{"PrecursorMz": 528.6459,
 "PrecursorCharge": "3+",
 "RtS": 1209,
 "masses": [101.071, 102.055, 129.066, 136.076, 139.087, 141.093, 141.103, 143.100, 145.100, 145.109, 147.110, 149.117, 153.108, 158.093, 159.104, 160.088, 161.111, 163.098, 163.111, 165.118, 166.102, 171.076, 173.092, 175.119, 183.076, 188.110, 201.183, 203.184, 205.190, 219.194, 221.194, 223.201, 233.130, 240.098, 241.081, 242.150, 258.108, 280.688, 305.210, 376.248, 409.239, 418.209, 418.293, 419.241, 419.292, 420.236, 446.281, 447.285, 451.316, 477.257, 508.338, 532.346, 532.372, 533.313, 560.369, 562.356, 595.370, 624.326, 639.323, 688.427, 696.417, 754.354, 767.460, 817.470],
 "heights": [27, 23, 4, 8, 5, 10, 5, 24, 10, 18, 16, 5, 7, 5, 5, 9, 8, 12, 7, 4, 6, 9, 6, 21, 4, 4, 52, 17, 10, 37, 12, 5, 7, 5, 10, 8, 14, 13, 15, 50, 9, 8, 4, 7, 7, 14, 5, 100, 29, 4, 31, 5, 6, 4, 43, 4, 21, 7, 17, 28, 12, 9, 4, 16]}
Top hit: (itraq8)-AALQEATSGK(itraq8)
Confidence: confident, 99%
Mods: an iTRAQ 8-plex tag on the N-terminus and an iTRAQ 8-plex tag on K10
Formula: C54[13C]14H118N18[15N]2O22
Precursor mass error: +1.2 ppm
Explained intensity: 45%
Backbone bonds with an ion: 9 of 9
Protein match: Photosystem I reaction center subunit III (psaF, B0JUV3)
Location: 142-151
Protein's organism: Microcystis aeruginosa
Observed mass: 1582.916 Da
Order taken from the database: none
Annotation:
- 101.071: immonium Q
- 102.055: immonium E
- 305.210: whole tag
- 376.248: b1
- 419.292: a2
- 447.285: b2
- 451.316: y1
- 508.338: y2
- 532.372: a3
- 560.369: b3
- 595.370: y3
- 688.427: b4
- 696.417: y4
- 767.460: y5
- 817.470: b5

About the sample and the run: Sample source (organism): Microcystis aeruginosa. Protein cleavage by trypsin. Spectra from Q Exactive HF, fragmentation method HCD.